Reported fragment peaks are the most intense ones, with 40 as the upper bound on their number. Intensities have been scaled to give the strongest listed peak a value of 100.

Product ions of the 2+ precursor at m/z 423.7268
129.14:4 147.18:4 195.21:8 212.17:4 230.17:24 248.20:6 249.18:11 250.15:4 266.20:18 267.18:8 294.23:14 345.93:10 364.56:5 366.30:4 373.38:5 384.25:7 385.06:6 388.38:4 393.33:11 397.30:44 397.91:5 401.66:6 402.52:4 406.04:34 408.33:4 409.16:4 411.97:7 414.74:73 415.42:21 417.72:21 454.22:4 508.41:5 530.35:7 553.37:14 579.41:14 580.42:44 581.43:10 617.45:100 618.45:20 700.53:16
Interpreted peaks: y1 +K at 147.18 | y2 +F at 294.23 | y3 +V at 393.33 | y4 +H at 530.35 | y5 +S at 617.45 | y6^2 +Q at 373.38 | b2 +TQ at 230.17 | b4 +SH at 454.22 | b5 +V at 553.37 | b6 +F at 700.53 | y1-H2O at 129.14 | b2-H2O at 212.17 | prec-H2O^2 at 414.74 | y5 iso1 at 618.45
Match: TQSHVFK (99%)
Modified residues: none
Calculated monoisotopic mass: 845.4396 Da
Precursor error: -0.6 ppm
Bonds covered: 6 of 6
Protein's organism: Mus musculus
Observed mass: 845.439 Da

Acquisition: Sample organism: Mus musculus. Recorded for this sample: strain: C57BL/6; material: brain cortex. Protein cleavage by trypsin. For these measurements the instrument was Orbitrap Fusion Lumos and fragmentation was done by CID. Fragments were measured at unit resolution, so match them within 0.5 m/z.